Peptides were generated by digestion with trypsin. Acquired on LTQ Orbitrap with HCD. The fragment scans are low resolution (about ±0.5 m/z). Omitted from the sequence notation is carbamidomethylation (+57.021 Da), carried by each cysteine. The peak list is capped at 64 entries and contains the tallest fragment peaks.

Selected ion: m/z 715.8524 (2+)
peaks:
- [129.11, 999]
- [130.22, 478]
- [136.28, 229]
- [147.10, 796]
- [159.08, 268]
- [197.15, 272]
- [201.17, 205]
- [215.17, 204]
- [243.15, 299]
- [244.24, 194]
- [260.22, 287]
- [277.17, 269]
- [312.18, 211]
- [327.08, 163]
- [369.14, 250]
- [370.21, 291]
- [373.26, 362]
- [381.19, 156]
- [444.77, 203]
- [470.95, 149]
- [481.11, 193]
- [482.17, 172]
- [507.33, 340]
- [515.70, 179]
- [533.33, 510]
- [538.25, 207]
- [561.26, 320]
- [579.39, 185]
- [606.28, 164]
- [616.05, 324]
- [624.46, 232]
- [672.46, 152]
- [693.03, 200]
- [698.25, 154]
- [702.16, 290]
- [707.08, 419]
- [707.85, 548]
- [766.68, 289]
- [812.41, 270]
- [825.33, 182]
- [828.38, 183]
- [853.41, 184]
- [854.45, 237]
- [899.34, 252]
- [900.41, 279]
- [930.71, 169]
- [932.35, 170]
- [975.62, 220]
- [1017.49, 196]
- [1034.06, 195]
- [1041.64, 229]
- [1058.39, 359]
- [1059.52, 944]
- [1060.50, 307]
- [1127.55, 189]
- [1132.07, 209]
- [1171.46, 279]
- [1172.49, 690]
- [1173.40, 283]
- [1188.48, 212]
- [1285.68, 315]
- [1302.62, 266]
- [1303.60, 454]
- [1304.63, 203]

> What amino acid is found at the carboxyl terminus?
Lysine, written K.

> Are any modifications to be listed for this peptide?
No, none.

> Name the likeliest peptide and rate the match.
KDGNYSFMDLIK 0.99

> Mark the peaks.
  129.11 y1-H2O+
  147.10 y1+
  243.15 y2-NH3+
  260.22 y2+
  373.26 y3+
  561.26 b5-NH3+
  707.08 precursor-H2O++
  812.41 b7+
  853.41 y7+
  1058.39 b9+
  1171.46 b10+
  1302.62 y11+